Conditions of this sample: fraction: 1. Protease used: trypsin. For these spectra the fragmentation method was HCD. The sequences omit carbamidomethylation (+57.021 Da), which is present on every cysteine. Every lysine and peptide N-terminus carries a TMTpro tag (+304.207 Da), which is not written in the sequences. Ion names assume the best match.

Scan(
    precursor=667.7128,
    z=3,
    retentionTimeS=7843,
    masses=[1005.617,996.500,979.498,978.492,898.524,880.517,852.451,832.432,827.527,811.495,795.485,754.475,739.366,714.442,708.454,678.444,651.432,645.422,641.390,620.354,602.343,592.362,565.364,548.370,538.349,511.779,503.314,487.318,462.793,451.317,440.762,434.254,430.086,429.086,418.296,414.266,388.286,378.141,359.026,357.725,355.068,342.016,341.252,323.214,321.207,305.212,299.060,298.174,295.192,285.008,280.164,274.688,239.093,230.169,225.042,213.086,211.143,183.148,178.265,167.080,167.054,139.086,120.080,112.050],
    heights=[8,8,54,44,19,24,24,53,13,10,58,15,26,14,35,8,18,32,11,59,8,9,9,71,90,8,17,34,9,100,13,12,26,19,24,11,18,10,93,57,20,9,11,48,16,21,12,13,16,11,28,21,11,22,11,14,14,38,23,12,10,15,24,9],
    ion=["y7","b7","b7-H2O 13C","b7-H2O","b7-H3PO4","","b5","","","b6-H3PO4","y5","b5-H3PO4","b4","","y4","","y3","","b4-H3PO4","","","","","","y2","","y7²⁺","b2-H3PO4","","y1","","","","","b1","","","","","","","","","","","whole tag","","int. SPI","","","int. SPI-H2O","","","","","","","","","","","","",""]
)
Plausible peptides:
* LS[Phospho]PGLGSPISGLSK [98%]
Molecular formula: C74[13C]14H152N17[15N]4O28P
Theoretical neutral mass: 2000.1204 Da
Backbone bonds with an ion: 9 of 13
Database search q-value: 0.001
Neutral mass: 2000.117 Da